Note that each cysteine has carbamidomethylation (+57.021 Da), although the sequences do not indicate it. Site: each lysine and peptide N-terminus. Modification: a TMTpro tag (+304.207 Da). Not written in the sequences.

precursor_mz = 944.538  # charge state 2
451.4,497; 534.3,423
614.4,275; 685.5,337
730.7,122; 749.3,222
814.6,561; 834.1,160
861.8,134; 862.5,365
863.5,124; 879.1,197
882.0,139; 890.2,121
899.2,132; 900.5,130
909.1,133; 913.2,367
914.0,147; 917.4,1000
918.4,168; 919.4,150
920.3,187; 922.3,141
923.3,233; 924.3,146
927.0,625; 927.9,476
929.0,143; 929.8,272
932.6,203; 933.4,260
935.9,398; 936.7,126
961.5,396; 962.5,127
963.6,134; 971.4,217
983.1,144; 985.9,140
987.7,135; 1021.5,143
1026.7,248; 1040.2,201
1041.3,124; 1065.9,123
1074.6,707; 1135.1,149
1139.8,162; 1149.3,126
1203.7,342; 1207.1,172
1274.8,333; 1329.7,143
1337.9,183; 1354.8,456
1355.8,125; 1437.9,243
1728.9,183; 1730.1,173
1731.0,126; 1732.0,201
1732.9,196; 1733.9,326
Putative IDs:
1) NDSQLVIEAYK 99%
Mods: only the fixed ones; Formula: C72[13C]14H140N16[15N]4O26; Calculated mass: 1887.0599 Da; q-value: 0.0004; Taxon: Homo sapiens; Residues the ladder does not order: N1-D2, S3-Q4
Peak labels: y1 at 451.4; y2 at 614.4; y3 at 685.5; y4 at 814.6; y6 at 1026.7; y7 at 1139.8; y9 at 1354.8; b2 at 534.3; b4 at 749.3; b5 at 862.5; b6 at 961.5; b7 at 1074.6; b8 at 1203.7; b9 at 1274.8; b10 at 1437.9; p-H2O^2+ at 935.9; b5 isotope at 863.5; b6 isotope at 962.5; y9 isotope at 1355.8

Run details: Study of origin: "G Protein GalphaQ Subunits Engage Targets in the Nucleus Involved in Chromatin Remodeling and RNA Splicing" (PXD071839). The sample material stems from Homo sapiens. Sample conditions: strain: HEK293A; material: cells; extract: streptavidin pulldown of biotinylated proteins; multiplexed conditions: Galphaq(Q209L)-TurboID, Galphaq(wild type)-TurboID, TurboID-CaaX control. The peptides result from digestion with trypsin. Setup: Orbitrap Fusion, CID. Low-resolution MS/MS; allow 0.5 m/z on fragment masses.